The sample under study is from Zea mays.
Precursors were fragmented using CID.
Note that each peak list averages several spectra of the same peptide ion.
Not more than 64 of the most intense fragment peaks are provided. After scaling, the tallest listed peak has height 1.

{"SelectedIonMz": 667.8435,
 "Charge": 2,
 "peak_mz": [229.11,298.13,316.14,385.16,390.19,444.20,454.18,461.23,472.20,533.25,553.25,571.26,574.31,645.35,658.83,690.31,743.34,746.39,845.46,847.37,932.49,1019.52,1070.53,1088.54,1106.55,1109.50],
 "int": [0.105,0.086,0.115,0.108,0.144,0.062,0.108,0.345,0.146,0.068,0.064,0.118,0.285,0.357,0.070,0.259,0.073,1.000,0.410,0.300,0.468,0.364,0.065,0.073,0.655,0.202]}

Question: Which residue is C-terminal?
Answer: K = lysine.

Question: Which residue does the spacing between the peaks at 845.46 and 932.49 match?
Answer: The observed gap, 87.03, agrees with the residue mass of serine (S), 87.03.

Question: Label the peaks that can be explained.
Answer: y3 (390.19); y4 (461.23); y5 (574.31); y6 (645.35); y7 (746.39); y8 (845.46); y9 (932.49); y10 (1019.52); y11 (1106.55); b2 (229.11); b3 (316.14); y4-NH3 (444.20); y11-H2O (1088.54); b3-H2O (298.13); b4-H2O (385.16); b5-H2O (472.20); b6-H2O (571.26); b8-H2O (743.34); parent-H2O++ (658.83)

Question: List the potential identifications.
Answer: DISSSVTAIANEK
Conf.: 99%

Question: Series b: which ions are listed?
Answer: b2 and b3.

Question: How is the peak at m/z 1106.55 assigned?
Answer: Ion: y11. m/z: 1106.55. Corresponds to the last 11 residues (SSSVTAIANEK), charge 1+.